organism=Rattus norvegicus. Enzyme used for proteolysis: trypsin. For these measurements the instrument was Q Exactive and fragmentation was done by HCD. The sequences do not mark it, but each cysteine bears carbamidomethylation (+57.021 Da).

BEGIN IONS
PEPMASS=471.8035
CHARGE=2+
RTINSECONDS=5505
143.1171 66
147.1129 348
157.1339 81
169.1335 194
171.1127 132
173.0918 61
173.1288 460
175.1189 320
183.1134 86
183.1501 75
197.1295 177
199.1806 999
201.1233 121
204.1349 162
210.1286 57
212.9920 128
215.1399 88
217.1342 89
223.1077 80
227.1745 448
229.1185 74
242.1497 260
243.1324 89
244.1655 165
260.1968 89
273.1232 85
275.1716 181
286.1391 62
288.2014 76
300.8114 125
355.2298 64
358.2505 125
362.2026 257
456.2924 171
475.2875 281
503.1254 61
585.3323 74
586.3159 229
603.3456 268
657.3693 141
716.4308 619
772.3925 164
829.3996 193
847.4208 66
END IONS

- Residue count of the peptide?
  Length: 9 residues.

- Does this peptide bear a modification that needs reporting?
  Nope.

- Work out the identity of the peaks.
  147.1129 (y1) | 204.1349 (y2) | 275.1716 (y3) | 362.2026 (y4) | 475.2875 (y5) | 603.3456 (y6) | 716.4308 (y7) | 227.1745 (b2) | 173.0918 (y4-NH3++) | 585.3323 (y6-H2O) | 586.3159 (y6-NH3) | 199.1806 (a2) | 173.1288 (int LS-CO) | 183.1134 (int LS-H2O) | 201.1233 (int LS) | 242.1497 (int IQ)

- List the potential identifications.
  LLIQLSAGK
Probability correct: 99%
Lower-ranked matches: none found

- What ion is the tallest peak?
  m/z 199.1806, ion a2, the first 2 residues (LL), charge 1+, minus CO.

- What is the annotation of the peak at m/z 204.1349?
  Ion y2 is the peak at m/z 204.1349: the last 2 residues (GK), charge 1+.

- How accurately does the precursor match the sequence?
  The calculated m/z is 471.8028, so the error is +1.6 ppm.

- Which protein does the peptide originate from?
  Trafficking protein particle complex subunit 6B (Trappc6b, D3ZES2), residues 101 to 109.